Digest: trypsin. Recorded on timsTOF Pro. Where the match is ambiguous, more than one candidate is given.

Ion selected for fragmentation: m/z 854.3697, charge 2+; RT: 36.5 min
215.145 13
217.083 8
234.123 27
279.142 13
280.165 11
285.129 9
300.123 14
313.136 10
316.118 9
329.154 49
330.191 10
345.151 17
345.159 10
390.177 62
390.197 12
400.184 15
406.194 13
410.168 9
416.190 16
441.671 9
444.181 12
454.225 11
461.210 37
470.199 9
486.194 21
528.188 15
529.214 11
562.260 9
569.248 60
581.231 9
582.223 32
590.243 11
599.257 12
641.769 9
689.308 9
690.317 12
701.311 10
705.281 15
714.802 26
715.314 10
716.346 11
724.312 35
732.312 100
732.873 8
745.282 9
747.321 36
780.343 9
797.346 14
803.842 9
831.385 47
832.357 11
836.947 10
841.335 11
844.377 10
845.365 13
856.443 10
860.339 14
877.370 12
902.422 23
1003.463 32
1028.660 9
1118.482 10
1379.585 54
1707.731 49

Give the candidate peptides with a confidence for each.
NMKSEDTAVYYC[Carbamidomethyl]AR [99%]

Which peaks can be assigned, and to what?
* 732.31 = y5+
* 569.25 = y4+
* 1707.73 = p+
* 831.39 = y6+
* 461.21 = b4+
* 1003.46 = y8+
* 902.42 = y7+
* 705.28 = b6+
* 860.34 = b8-NH3+
* 797.35 = y13++
* 406.19 = y3+
* 845.37 = p-H2O++
* 877.37 = b8+
* 1118.48 = y9+

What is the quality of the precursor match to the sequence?
Calculation gives m/z 854.3769, hence an error of -8.4 ppm.

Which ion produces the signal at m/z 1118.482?
What appears at m/z 1118.482 is y9+, namely the last 9 residues (DTAVYYCAR), charge 1+.